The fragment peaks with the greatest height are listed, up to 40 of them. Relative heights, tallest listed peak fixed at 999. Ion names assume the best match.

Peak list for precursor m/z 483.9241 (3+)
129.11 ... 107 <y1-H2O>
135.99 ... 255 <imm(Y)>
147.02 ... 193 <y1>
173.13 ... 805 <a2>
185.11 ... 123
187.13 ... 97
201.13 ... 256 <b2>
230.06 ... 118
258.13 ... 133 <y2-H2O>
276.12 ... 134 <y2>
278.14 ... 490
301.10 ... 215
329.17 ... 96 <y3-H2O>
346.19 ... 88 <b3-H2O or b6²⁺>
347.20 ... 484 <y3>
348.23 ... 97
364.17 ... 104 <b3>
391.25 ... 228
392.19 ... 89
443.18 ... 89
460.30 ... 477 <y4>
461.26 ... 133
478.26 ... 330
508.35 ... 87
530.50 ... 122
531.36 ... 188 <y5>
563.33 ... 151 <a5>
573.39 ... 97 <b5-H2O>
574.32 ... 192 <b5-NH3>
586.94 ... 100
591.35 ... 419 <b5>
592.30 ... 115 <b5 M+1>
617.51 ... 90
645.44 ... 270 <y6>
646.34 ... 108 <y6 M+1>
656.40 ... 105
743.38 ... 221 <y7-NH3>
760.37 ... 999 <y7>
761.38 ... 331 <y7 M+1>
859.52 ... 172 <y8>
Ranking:
1. SIYNLVDNALAEK, 0.99
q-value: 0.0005
Measured neutral mass: 1448.750 Da

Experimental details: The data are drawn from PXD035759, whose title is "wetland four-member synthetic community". Conditions of this sample: organism: Ruminiclostridium cellulolyticum + Desulfovibrio vulgaris + Methanospirillum hungatei + Methanosaeta concilii; strain: H10 + Hildenborough + JF-1 + GP6; material: cells (quad-culture cell pellet); medium: modified VM medium with 10 g/L cellulose. The digestion used trypsin. Spectra were recorded on LTQ Orbitrap Elite using HCD fragmentation. Expect fragment mass errors of up to 0.5 m/z.